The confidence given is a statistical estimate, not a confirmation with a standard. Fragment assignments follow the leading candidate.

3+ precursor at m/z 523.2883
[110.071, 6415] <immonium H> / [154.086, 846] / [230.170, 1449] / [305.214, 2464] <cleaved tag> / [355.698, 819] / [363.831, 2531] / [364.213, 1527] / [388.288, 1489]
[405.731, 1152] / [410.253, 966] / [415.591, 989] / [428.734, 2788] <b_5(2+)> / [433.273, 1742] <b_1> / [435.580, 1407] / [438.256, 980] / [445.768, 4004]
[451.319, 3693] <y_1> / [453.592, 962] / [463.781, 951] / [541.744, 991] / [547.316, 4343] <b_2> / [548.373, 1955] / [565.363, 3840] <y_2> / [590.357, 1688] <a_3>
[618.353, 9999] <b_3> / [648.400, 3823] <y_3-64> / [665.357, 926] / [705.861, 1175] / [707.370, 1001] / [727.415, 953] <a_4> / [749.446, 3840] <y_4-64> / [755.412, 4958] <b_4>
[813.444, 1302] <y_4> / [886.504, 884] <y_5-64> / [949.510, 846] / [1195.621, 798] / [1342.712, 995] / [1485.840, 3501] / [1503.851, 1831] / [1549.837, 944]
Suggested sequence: (+304.21)-QNAHTM(+15.99)NK(+304.21)
Posterior probability: 0.99
Chemical formula: C53[13C]14H112N16[15N]4O20S; Error: -0.2 ppm; Bond coverage: 7 of 7; Protein match: Nebulin (Neb, A0A571BF58); Position in protein: 2222-2229; Organism: Mus musculus; Precursor neutral mass: 1566.843 Da

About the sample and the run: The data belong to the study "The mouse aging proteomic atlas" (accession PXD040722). The sample was taken from Mus musculus. enzyme=trypsin. Spectrometer: Orbitrap Fusion Lumos.